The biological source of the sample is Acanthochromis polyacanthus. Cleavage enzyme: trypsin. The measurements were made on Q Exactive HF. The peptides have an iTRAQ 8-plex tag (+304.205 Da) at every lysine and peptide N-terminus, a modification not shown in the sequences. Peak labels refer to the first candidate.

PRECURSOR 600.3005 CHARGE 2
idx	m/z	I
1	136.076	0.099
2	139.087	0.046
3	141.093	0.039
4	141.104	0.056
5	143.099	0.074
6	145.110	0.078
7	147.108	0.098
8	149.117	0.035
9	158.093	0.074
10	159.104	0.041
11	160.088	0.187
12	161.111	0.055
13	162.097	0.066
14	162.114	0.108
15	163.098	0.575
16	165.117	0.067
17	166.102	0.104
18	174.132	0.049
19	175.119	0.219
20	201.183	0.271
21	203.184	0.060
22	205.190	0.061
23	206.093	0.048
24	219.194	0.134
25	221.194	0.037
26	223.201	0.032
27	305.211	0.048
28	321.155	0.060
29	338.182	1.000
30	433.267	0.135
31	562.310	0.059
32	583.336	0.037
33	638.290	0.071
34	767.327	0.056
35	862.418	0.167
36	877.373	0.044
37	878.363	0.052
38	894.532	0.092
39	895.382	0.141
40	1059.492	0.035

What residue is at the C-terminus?
That is arginine (R).

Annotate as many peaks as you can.
mz,ion
175.119,y_1 +R
338.182,y_2 +Y
638.290,y_5 +AND
767.327,y_6 +E
433.267,b_1 +Q
562.310,b_2 +E
862.418,b_5 +AND
158.093,y_1-NH3
321.155,y_2-NH3
136.076,Imm-Y
305.211,tag ion

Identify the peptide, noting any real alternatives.
QEANDYR [0.98]

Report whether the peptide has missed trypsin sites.
None were missed.

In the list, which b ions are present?
b1, b2 and b5.

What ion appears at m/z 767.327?
m/z 767.327 is assigned as y_6, that is, the last 6 residues (EANDYR), charge 1+.